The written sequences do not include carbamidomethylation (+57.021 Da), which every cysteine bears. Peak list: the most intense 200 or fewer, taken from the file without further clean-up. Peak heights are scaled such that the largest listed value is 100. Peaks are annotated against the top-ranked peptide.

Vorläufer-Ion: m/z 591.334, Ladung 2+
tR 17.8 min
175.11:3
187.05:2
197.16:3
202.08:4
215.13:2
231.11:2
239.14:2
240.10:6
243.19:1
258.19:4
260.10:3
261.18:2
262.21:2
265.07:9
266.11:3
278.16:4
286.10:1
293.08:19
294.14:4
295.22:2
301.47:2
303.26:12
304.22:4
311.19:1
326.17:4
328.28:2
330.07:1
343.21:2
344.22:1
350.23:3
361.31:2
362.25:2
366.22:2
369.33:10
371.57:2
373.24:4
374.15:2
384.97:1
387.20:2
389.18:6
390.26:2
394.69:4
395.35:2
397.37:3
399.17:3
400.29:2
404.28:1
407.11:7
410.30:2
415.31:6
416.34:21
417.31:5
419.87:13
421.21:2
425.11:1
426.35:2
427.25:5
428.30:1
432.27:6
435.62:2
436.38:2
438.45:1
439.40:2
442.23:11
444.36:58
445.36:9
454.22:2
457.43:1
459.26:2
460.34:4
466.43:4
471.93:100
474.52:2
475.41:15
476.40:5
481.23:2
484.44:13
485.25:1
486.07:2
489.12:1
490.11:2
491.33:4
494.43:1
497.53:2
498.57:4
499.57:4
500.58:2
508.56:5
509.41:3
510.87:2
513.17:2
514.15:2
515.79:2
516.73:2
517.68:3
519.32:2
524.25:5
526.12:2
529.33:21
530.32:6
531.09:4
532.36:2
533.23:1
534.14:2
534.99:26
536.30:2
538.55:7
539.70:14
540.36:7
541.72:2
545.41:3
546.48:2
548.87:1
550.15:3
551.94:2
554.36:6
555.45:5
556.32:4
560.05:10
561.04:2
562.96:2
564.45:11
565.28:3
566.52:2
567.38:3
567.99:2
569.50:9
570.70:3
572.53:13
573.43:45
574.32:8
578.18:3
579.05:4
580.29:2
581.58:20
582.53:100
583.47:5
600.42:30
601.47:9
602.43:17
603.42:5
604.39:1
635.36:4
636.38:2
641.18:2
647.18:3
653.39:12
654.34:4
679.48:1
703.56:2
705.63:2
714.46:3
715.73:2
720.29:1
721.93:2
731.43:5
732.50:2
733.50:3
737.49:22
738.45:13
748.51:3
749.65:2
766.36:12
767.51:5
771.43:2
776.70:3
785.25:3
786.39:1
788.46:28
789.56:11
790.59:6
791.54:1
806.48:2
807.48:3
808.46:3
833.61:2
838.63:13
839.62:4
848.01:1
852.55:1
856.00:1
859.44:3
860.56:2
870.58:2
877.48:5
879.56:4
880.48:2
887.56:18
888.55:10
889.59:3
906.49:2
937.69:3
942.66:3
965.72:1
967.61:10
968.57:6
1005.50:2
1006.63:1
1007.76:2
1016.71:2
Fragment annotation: 175.11 [y1 +R]; 303.26 [y2 +Q]; 416.34 [y3 +L]; 529.33 [y4 +I]; 600.42 [y5 +A]; 737.49 [y6 +H]; 369.33 [y6^2+]; 838.63 [y7 +T]; 419.87 [y7^2+]; 967.61 [y8 +E]; 484.44 [y8^2+]; 534.99 [y9^2+ +T]; 653.39 [b6]; 766.36 [b7 +I]; 879.56 [b8 +L]; 197.16 [b2-H2O]; 427.25 [b4-H2O]; 635.36 [b6-H2O]; 748.51 [b7-H2O]; 582.53 [p-H2O^2+]; 428.30 [b4-H2O 13C]; 530.32 [y4 13C]; 601.47 [y5 13C]; 654.34 [b6 13C]; 738.45 [y6 13C]; 767.51 [b7 13C]; 839.62 [y7 13C]; 880.48 [b8 13C]; 968.57 [y8 13C]
Interpretation: LTETHAILQR
Reliability: 99%
Not ruled out: none close
Modified residues: none; Formula: C51H88N16O16; Calculated monoisotopic mass: 1180.6564 Da; Explained intensity: 32%; Cleavages seen: 9 of 9; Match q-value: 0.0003; From protein: Flagellin (hag, P02968); Observed mass: 1180.653 Da; Cleavage: one end was not made by the enzyme; Residues whose order the peaks leave open: none

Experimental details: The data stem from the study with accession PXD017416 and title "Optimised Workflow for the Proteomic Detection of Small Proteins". Material from Bacillus subtilis subsp. subtilis str. 168 was analysed. Recorded for this sample: strain: 168 trp+; material: cells (intracellular proteins); extract: Arg-C digest; method: LTQ Orbitrap Elite, CID. The peptide ions were fragmented by CID. Low-resolution MS/MS; allow 0.5 m/z on fragment masses.